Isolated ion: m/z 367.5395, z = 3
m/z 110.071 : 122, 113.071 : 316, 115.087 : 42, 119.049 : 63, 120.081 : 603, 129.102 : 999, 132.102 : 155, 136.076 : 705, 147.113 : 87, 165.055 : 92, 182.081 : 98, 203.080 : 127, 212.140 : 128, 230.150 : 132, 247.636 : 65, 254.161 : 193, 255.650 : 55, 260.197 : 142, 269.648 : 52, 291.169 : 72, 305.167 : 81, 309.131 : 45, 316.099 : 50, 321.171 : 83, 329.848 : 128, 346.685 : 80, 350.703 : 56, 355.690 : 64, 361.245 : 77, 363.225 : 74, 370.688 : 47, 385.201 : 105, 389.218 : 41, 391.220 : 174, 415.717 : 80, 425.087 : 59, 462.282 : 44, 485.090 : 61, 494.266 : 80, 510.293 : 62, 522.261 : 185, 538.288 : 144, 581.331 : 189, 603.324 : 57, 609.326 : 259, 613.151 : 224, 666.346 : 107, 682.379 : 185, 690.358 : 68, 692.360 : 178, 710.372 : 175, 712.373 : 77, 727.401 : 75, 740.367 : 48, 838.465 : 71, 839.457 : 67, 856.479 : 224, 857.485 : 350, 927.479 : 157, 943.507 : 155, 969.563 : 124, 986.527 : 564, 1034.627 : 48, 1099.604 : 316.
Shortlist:
1. MPRHFATKL - firm, 99%
PTMs: none
Formula: C50H81N15O11S
Calculated mass: 1099.5961 Da
Explained intensity: 18%
Backbone bonds with an ion: 6 of 8
Taxon: Homo sapiens
Precursor neutral mass: 1099.597 Da
Order not fixed by the main ion series: P2-R3, F5-A6
Explained peaks: imm. H (110.071), imm. F (120.081), y1 (132.102), y2 (260.197), y3 (361.245), b6²⁺ (370.688), b3 (385.201), a4 (494.266), b4 (522.261), a6 (712.373), b6 (740.367), y8 (969.563)

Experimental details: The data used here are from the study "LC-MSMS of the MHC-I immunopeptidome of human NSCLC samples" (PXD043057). Species: Homo sapiens. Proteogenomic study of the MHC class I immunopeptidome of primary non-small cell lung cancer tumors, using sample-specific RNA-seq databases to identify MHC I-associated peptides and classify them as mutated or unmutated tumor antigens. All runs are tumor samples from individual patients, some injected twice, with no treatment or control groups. Sample details: material: lung tumor tissue; clinical group: non-small cell lung carcinoma; extract: MHC class I immunoprecipitation (W6/32), eluted peptides. Which protease was used? None; the peptides were measured undigested. Measured on orbitrap.